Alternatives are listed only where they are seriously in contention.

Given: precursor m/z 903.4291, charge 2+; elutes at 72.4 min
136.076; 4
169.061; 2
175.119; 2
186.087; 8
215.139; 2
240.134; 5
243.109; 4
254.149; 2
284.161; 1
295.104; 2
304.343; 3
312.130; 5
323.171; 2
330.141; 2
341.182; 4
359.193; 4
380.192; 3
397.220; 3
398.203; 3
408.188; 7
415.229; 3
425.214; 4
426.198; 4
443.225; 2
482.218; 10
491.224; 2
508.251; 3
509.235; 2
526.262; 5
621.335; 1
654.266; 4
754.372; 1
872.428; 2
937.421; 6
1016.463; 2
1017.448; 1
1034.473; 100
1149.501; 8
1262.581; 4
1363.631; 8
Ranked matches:
  GQGSITIDPPSVGDFC[+57.0215]R - 99%
PTMs: carbamidomethylation on C16; Elemental formula: C76H120N22O27S; Monoisotopic mass: 1804.8414 Da; Error: +1.2 ppm; Share of listed intensity explained: 82%; Bond coverage: 11 of 16; Measured neutral mass: 1804.844 Da
Ion assignments:
136.076; 4 (unassigned)
169.061; 2 (b(2)-NH3)
175.119; 2 (y(1))
186.087; 8 (b(2))
215.139; 2 (int(IT))
240.134; 5 (unassigned)
243.109; 4 (b(3))
254.149; 2 (unassigned)
284.161; 1 (int(PSV))
295.104; 2 (unassigned)
304.343; 3 (unassigned)
312.130; 5 (b(4)-H2O)
323.171; 2 (unassigned)
330.141; 2 (b(4))
341.182; 4 (int(PSVG))
359.193; 4 (int(GSIT))
380.192; 3 (unassigned)
397.220; 3 (unassigned)
398.203; 3 (unassigned)
408.188; 7 (unassigned)
415.229; 3 (a(5))
425.214; 4 (b(5)-H2O)
426.198; 4 (b(5)-NH3)
443.225; 2 (b(5))
482.218; 10 (y(3))
491.224; 2 (unassigned)
508.251; 3 (unassigned)
509.235; 2 (unassigned)
526.262; 5 (b(6)-H2O)
621.335; 1 (unassigned)
654.266; 4 (y(5))
754.372; 1 (b(8)-H2O)
872.428; 2 (unassigned)
937.421; 6 (y(8))
1016.463; 2 (y(9)-H2O)
1017.448; 1 (y(9)-NH3)
1034.473; 100 (y(9))
1149.501; 8 (y(10))
1262.581; 4 (y(11))
1363.631; 8 (y(12))

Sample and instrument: The enzyme used for digestion was trypsin. Spectra from Q Exactive.